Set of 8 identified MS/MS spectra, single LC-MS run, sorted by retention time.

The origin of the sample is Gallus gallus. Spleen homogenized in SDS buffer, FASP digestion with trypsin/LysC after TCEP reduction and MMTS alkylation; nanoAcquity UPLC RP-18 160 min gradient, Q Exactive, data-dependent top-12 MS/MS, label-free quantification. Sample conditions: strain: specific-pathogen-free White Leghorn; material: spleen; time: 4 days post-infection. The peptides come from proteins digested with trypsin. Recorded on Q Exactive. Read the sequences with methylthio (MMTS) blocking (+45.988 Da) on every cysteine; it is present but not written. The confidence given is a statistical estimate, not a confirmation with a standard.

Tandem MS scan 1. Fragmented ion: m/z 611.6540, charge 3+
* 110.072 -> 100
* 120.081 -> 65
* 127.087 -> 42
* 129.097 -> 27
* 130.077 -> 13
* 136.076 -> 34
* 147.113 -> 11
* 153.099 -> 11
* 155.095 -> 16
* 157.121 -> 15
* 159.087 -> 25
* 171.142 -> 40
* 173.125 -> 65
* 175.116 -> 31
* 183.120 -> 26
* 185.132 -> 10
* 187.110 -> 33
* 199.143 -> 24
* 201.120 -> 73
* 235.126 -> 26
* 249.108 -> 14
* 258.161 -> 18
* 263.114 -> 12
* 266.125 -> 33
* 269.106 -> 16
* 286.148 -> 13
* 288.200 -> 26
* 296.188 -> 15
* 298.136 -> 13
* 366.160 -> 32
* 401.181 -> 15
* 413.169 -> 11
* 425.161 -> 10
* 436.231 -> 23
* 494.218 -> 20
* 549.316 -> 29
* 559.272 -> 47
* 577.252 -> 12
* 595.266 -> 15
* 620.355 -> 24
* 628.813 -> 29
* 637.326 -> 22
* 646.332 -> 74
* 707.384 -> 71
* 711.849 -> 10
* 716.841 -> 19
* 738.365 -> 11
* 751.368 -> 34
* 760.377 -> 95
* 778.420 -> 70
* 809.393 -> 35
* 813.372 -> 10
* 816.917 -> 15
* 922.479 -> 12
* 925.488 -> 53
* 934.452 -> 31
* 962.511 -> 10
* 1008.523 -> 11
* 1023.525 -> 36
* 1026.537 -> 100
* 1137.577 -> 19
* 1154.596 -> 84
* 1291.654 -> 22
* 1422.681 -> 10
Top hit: ISIPMHQTFASALNFR
Match probability: 99%
Modifications: none
Bond coverage: 13 of 15
Labelled peaks:
m/z 1026.54: y9
m/z 110.07: immonium H
m/z 760.38: y13++
m/z 1154.60: y10
m/z 646.33: y11++
m/z 201.12: b2
m/z 707.38: y6
m/z 778.42: y7
m/z 120.08: immonium F
m/z 925.49: y8
m/z 751.37: y13-H2O++
m/z 266.13: int HQ
m/z 366.16: int PMH
m/z 175.12: y1
m/z 549.32: y4
m/z 620.36: y5
m/z 436.23: y3
m/z 1291.65: y11
m/z 637.33: y11-H2O++
m/z 494.22: int PMHQ
m/z 1137.58: y10-NH3
m/z 269.11: int MH
m/z 816.92: y14++
m/z 595.27: int PMHQT
m/z 1008.52: y9-H2O
m/z 711.85: y12++
m/z 1422.68: y12

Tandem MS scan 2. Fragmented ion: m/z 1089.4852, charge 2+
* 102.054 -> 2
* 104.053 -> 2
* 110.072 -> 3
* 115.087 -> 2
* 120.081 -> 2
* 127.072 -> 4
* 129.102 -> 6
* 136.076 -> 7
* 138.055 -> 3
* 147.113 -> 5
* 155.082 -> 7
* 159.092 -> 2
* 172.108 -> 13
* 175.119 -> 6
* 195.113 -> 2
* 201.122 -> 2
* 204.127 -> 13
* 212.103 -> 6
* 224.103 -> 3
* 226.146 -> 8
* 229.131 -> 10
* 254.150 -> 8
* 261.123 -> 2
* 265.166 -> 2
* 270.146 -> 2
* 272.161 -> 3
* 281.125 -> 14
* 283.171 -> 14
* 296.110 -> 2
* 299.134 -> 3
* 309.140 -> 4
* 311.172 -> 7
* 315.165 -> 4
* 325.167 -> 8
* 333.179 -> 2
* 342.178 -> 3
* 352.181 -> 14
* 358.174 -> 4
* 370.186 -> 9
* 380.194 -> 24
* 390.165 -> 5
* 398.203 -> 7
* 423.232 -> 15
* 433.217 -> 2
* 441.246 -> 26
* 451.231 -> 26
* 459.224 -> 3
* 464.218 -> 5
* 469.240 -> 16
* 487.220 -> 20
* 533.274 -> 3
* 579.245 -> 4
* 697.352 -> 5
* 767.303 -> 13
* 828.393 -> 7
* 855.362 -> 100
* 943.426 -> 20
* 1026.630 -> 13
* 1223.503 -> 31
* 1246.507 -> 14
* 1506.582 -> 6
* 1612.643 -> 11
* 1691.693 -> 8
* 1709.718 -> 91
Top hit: ASGPGVPPYEPLMDGMDMEGK
Match probability: 90%
Modifications: none
Bond coverage: 8 of 20
Labelled peaks:
m/z 855.36: y15++
m/z 1709.72: y15
m/z 1223.50: y11
m/z 451.23: b6-H2O
m/z 441.25: a6
m/z 487.22: int PPYE
m/z 469.24: b6
m/z 767.30: y7
m/z 1612.64: y14
m/z 1691.69: y15-H2O
m/z 254.15: int PGV
m/z 155.08: int GP
m/z 311.17: int GPGV
m/z 136.08: immonium Y
m/z 212.10: int GPG
m/z 129.10: y1-H2O
m/z 147.11: y1
m/z 464.22: y4
m/z 390.17: int PYE
m/z 697.35: int PPYEPL
m/z 579.25: y5
m/z 358.17: int PPY
m/z 315.17: y3-H2O
m/z 299.13: int SGPG
m/z 104.05: immonium M
m/z 195.11: int PP
m/z 261.12: int PY
m/z 333.18: y3
m/z 102.05: immonium E

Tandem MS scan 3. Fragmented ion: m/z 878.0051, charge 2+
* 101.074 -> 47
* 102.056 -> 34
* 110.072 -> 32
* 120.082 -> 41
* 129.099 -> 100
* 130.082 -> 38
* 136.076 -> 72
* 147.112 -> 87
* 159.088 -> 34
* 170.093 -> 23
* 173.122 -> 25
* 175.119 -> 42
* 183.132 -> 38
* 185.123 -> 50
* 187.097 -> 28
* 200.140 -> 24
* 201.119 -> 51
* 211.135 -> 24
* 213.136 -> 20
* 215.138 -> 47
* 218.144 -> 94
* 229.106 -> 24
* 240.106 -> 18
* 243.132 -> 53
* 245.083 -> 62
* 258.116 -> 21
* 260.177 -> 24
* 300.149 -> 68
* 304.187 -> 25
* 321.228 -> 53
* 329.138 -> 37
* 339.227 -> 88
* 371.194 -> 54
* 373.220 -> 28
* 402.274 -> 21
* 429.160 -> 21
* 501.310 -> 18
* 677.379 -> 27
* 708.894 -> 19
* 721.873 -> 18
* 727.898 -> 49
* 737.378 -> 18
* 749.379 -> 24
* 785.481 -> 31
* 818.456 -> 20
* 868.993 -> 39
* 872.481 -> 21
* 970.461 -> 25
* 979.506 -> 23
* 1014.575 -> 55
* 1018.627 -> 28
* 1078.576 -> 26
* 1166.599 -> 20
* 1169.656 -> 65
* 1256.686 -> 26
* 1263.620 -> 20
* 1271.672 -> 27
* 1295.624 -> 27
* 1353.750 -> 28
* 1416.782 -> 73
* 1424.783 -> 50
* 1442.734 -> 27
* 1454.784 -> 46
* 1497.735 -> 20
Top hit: KPLPLQVLEYGDAIAK
Match probability: 90%
Modifications: none
Bond coverage: 7 of 15
Labelled peaks:
m/z 147.11: y1
m/z 1416.78: y13
m/z 136.08: immonium Y
m/z 371.19: int DAIA
m/z 321.23: b3-H2O
m/z 1424.78: b13
m/z 868.99: parent-H2O++
m/z 102.06: immonium E
m/z 1353.75: b12
m/z 1018.63: b9
m/z 677.38: b12++
m/z 1078.58: y10
m/z 200.14: y2-H2O
m/z 979.51: y9
m/z 402.27: y4
m/z 708.89: y13++
m/z 737.38: y7
m/z 501.31: b9-NH3++

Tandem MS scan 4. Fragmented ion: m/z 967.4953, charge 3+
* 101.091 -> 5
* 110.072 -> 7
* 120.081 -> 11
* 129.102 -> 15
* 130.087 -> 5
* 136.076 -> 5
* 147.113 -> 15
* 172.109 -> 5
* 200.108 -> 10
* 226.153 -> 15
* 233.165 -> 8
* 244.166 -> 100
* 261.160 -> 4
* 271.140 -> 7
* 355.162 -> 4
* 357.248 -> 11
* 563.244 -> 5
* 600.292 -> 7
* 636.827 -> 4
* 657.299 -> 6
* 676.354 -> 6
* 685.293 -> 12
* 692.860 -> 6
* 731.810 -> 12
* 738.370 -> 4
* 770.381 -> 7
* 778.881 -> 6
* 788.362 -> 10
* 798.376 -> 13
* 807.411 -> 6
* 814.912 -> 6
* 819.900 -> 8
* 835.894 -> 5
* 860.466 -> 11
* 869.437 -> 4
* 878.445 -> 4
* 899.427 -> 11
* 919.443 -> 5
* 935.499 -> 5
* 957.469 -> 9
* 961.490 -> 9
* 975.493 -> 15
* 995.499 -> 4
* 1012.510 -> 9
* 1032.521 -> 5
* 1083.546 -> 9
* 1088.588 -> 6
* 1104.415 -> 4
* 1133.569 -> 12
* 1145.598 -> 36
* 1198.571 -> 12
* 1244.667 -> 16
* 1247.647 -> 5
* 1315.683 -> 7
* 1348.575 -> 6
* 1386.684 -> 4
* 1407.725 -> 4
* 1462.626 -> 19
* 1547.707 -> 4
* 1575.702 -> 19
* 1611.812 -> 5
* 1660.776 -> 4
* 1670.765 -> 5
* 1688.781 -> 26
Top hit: QAAPARPDKPAADFGYVGIDAILEQMR
Match probability: 90%
Modifications: none
Bond coverage: 11 of 26
Labelled peaks:
m/z 1145.60: y10
m/z 1244.67: y11
m/z 975.49: y8
m/z 120.08: immonium F
m/z 860.47: y7
m/z 1012.51: b20-NH3++
m/z 957.47: y8-H2O
m/z 961.49: parent-H2O+++
m/z 819.90: b16-H2O++
m/z 271.14: b3
m/z 1315.68: y24++
m/z 807.41: b8
m/z 676.35: y5
m/z 1088.59: y9
m/z 935.50: b9
m/z 1611.81: y14
m/z 136.08: immonium Y
m/z 172.11: a2
m/z 1407.73: y12
m/z 869.44: b17-H2O++
m/z 878.45: b17++
m/z 738.37: b15-H2O++
m/z 636.83: b13-NH3++
m/z 355.16: int PAAD
Likely interfering peptide: FLDGDHLTLADCNLLPK (2+, m/z 965.97): y1 147.11, y2 244.17, b2 261.16, y3 357.25, b6 685.29, b7 798.38, b8 899.43, y8 919.44, y9 1032.52, b10 1083.55, y10 1133.57, b11 1198.57

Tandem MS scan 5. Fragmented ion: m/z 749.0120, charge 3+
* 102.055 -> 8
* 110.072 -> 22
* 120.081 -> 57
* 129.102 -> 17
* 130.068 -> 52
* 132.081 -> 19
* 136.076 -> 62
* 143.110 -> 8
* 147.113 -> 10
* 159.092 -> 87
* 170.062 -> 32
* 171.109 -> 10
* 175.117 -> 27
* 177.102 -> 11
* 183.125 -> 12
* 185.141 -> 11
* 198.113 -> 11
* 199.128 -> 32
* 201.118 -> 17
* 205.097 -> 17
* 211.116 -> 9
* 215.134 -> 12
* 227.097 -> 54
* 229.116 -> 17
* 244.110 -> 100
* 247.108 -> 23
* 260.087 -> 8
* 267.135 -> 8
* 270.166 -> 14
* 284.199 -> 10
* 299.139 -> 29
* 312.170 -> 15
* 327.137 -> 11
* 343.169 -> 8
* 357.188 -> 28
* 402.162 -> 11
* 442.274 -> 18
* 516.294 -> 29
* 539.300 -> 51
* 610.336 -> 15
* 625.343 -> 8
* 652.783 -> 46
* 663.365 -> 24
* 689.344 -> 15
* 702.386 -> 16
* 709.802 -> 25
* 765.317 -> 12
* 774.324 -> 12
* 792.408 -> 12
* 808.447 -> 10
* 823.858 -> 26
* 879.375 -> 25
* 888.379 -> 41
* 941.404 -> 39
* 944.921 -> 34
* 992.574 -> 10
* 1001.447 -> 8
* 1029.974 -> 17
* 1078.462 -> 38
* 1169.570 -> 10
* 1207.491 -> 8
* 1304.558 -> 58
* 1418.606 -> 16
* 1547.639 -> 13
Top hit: WGIIEVENPEHCEFPMLR
Match probability: 99%
Modifications: only the fixed ones
Bond coverage: 15 of 17
Labelled peaks:
m/z 244.11: b2
m/z 159.09: immonium W
m/z 1304.56: y10
m/z 120.08: immonium F
m/z 652.78: y10++
m/z 888.38: y14++
m/z 941.40: y7
m/z 1078.46: y8
m/z 944.92: y15++
m/z 516.29: y4
m/z 357.19: b3
m/z 175.12: y1
m/z 823.86: y13++
m/z 879.38: y14-H2O++
m/z 709.80: y11++
m/z 663.37: y5
m/z 110.07: immonium H
m/z 1029.97: y17++
m/z 229.12: int EV
m/z 1418.61: y11
m/z 1547.64: y12
m/z 765.32: y12-H2O++
m/z 774.32: y12++
m/z 792.41: y6
m/z 102.06: immonium E
m/z 1207.49: y9

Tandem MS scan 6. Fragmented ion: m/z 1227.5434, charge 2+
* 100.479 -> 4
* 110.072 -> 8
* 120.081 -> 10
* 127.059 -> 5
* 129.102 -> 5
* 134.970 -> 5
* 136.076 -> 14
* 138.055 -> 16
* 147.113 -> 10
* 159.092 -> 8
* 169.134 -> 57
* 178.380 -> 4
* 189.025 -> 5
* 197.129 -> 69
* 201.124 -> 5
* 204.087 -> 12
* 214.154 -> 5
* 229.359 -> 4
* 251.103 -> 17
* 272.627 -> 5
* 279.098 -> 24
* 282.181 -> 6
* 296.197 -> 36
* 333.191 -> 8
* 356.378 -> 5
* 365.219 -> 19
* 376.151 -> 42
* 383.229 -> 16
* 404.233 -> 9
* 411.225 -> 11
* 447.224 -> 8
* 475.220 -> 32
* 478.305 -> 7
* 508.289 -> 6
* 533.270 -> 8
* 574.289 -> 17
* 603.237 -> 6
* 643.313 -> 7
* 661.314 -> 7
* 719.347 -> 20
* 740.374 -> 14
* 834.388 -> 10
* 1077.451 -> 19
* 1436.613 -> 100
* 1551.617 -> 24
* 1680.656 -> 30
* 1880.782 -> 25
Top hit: DYPVVSIEDPFDQDDWEAWK
Match probability: 99%
Modifications: none
Bond coverage: 15 of 19
Labelled peaks:
m/z 1436.61: y11
m/z 197.13: int PV
m/z 169.13: int PV-CO
m/z 376.15: b3
m/z 296.20: int PVV
m/z 475.22: b4
m/z 1680.66: y13
m/z 1880.78: y15
m/z 279.10: b2
m/z 1551.62: y12
m/z 719.35: y5
m/z 1077.45: y8
m/z 251.10: a2
m/z 574.29: b5
m/z 383.23: int PVVS
m/z 136.08: immonium Y
m/z 834.39: y6
m/z 147.11: y1
m/z 120.08: immonium F
m/z 404.23: y3
m/z 447.22: a4
m/z 533.27: y4
m/z 159.09: immonium W
m/z 333.19: y2
m/z 643.31: b6-H2O
m/z 661.31: b6
m/z 603.24: int PFDQD
m/z 129.10: y1-H2O
m/z 201.12: int SI

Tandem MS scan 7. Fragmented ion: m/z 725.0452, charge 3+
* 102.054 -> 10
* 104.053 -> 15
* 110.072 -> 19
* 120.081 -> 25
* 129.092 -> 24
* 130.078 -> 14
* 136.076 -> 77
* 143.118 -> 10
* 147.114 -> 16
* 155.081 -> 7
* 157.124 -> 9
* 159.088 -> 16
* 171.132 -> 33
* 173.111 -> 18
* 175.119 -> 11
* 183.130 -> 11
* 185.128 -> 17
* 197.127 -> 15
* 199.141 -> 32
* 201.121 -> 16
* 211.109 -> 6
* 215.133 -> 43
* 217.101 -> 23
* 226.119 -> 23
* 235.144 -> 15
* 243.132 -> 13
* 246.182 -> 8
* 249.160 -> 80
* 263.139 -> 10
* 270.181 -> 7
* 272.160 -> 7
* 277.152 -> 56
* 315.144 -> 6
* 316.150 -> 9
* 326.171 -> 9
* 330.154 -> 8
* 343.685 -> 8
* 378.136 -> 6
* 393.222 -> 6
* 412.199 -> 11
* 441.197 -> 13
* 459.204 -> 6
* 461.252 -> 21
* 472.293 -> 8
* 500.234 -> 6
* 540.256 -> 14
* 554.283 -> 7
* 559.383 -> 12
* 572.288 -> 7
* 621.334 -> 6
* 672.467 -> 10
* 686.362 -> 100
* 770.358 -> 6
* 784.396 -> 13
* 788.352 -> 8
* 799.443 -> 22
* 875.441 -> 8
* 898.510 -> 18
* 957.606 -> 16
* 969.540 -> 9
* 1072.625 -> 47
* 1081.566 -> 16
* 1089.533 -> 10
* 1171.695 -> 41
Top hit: EITDLSEMLATAVIPQWQK
Match probability: 99%
Modifications: none
Bond coverage: 10 of 18
Labelled peaks:
m/z 686.36: y5
m/z 799.44: y6
m/z 461.25: y3
m/z 898.51: y7
m/z 147.11: y1
m/z 104.05: immonium M
m/z 540.26: int PQWQ
m/z 243.13: b2
m/z 441.20: b4-H2O
m/z 412.20: int PQW
m/z 102.05: a1
m/z 316.15: int DLS
m/z 326.17: b3-H2O
m/z 969.54: y8
m/z 788.35: b7
m/z 343.69: y5++
m/z 572.29: b5
m/z 272.16: int TAV
m/z 554.28: b5-H2O
m/z 770.36: b7-H2O
m/z 459.20: b4
Likely interfering peptide: IYVDDGLISLLVK (2+, m/z 724.42): y2 246.18, b2 277.15, y5 559.38, y6 672.47, y10 1072.63, y11 1171.70

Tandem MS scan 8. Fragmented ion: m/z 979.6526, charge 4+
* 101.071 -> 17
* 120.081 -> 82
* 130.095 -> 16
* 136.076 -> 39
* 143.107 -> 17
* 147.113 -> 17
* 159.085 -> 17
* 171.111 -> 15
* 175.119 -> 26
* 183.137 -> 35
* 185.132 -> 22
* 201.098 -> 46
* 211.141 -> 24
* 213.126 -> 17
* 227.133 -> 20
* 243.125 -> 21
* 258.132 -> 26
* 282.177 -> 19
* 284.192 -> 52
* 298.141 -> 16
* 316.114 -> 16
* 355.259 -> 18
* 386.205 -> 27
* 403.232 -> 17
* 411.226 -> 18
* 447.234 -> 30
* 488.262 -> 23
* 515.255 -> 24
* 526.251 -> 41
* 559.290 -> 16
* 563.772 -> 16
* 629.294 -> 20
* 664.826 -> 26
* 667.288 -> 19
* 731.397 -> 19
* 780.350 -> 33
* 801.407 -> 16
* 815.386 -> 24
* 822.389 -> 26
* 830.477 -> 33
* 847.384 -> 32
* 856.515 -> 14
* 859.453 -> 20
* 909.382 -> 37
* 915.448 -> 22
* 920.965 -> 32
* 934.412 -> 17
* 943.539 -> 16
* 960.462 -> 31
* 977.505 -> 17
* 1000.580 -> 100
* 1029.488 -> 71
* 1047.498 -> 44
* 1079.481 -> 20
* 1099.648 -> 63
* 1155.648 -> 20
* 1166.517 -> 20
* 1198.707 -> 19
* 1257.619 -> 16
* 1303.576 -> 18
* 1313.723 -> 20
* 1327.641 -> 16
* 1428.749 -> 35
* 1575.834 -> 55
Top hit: IPSASFEDLSPLAEDAAEMFSQCCDSVAEDCIQQK
Match probability: 90%
Modifications: only the fixed ones
Bond coverage: 11 of 34
Labelled peaks:
m/z 120.08: immonium F
m/z 1029.49: b10-H2O
m/z 1047.50: b10
m/z 526.25: int PLAED
m/z 909.38: y7
m/z 780.35: y6
m/z 847.38: b8
m/z 960.46: b9
m/z 386.21: y3-NH3
m/z 211.14: b2
m/z 1079.48: y9
m/z 1166.52: y10
m/z 411.23: int PLAE
m/z 101.07: immonium Q
m/z 403.23: y3
m/z 147.11: y1
m/z 1257.62: b12
m/z 316.11: int AED